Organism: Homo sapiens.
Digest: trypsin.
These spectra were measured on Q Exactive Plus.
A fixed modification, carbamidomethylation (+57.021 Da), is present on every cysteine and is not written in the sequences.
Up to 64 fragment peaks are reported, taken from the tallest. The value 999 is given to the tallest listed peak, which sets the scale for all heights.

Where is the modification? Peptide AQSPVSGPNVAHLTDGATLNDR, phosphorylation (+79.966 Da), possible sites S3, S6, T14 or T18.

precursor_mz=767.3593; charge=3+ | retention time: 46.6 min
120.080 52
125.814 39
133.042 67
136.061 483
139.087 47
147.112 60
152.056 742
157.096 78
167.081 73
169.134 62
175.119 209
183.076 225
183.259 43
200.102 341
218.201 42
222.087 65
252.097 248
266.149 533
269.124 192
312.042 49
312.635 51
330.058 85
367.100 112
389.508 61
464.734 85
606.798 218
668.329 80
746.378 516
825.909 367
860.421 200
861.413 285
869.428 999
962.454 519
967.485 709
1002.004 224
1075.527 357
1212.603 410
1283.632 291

Looking at b3 at 367.100, y17 2+ at 869.428 and y19 2+ at 967.485, the match is with S3, not with S6. When tested against y17 2+ at 869.428, y9 at 962.454 and y19 2+ at 967.485, the placement at S3 holds and the placement at T14 does not. S3 fits y17 2+ at 869.428, y9 at 962.454 and y19 2+ at 967.485; the alternative, T18, fails to. The residue carrying it is S3: AQS[Phospho]PVSGPNVAHLTDGATLNDR.

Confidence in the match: near certain, 99%
Identified fragments: [(175.119, "y1"), (183.076, "b2-NH3"), (200.102, "b2"), (269.124, "b3-H3PO4"), (367.100, "b3"), (606.798, "y11 2+"), (746.378, "y7"), (825.909, "y16 2+"), (860.421, "y17-H2O 2+"), (861.413, "y8"), (869.428, "y17 2+"), (962.454, "y9"), (967.485, "y19 2+"), (1002.004, "y20-H3PO4 2+"), (1075.527, "y10"), (1212.603, "y11"), (1283.632, "y12")]